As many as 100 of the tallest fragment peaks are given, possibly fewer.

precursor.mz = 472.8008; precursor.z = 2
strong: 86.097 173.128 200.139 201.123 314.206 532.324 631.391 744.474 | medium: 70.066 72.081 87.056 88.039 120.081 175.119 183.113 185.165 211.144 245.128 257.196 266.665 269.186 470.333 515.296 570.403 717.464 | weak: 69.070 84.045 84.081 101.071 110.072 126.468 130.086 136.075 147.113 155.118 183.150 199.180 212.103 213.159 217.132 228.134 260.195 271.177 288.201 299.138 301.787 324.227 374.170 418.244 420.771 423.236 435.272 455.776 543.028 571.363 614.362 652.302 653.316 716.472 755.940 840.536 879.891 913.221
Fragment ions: y4 = 532.324 | imm(L/I) = 86.097 | a2 = 173.128 | y6 = 744.474 | b2 = 201.123 | y5 = 631.391 | b3 = 314.206 | y4++ = 266.665 | y1 = 175.119 | imm(P) = 70.066 | internal-IV-CO = 185.165 | y4-NH3 = 515.296 | imm(F) = 120.081 | imm(V) = 72.081 | internal-PF = 245.128 | b2-H2O = 183.113 | internal-IV = 213.159 | y2-NH3 = 271.177 | y5-NH3 = 614.362 | y3 = 435.272 | y7-NH3 = 840.536 | y2 = 288.201 | y3-NH3 = 418.244 | internal-PF-CO = 217.132 | y7-NH3++ = 420.771
Proposed sequence: SLIVPFIR (99%)
Modifications: none | Mass error: +1.6 ppm | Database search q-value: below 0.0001 | From protein: Glutamate decarboxylase (SMACR_06408, A0A8S8ZHF4) | Protein positions: 27-34 | Organism: Sordaria macrospora | Precursor neutral mass: 943.587 Da | Stretches of unproven order: S1-L2

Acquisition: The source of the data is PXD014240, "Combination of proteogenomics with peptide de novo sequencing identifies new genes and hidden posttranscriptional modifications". Species sampled: Sordaria macrospora. Recorded for this sample: strain: R19027 (wild type); genotype: wild type; genome: PRJNA391581; material: mycelium; time: 7 days; medium: BMM liquid medium; method: trypsin digestion, pH 8. The peptides result from digestion with trypsin.